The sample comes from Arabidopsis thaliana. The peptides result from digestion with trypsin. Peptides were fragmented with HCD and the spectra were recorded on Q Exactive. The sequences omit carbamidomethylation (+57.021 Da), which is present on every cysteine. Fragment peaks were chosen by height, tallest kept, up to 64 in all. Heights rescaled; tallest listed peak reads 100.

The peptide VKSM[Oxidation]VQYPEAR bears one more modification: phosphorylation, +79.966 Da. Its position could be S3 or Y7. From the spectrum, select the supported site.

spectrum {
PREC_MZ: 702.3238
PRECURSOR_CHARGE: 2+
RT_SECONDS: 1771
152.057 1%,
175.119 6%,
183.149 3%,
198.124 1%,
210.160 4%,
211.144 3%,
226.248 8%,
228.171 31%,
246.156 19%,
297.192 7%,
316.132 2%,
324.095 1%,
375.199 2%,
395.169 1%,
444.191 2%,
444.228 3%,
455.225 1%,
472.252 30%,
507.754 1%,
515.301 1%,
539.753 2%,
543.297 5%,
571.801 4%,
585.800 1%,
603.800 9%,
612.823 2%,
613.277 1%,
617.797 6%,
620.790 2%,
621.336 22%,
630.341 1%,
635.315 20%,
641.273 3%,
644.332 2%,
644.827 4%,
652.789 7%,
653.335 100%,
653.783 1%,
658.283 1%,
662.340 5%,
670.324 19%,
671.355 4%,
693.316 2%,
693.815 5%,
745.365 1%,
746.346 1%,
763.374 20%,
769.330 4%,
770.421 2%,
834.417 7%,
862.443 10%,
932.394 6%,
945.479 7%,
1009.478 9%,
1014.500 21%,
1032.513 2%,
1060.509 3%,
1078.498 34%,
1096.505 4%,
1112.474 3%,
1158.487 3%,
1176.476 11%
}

The residue carrying it is S3: VKS[Phospho]M[Oxidation]VQYPEAR. The assignment to S3 agrees with y5 at 635.315, y6 at 763.374 and y7 at 862.443, while the assignment to Y7 does not.

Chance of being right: 99%
Matched peaks:
parent-H3PO4(2+) 653.34
y9-H3PO4 1078.50
b2 228.17
y4 472.25
y5 635.32
y6 763.37
parent-CH4SO(2+) 670.32
y2 246.16
y9 1176.48
y7 862.44
y10-H3PO4(2+) 603.80
y8 1009.48
y10(2+) 652.79
b3-H3PO4 297.19
y8-CH4SO 945.48
b7-H3PO4 834.42
y1 175.12
b7 932.39
b5-H3PO4 543.30
parent-NH3(2+) 693.82
b6-H3PO4 671.36
b2-H2O 210.16
b6 769.33
b4-H3PO4 444.23
y9-CH4SO 1112.47
b9 1158.49
b9-H3PO4 1060.51
b5 641.27
b2-NH3 211.14
parent-H2O(2+) 693.32
y9-H3PO4(2+) 539.75
y10-CH4SO(2+) 620.79
y3 375.20
y6-NH3 746.35
y4-NH3 455.23
y6-H2O 745.37
b3 395.17
a5 613.28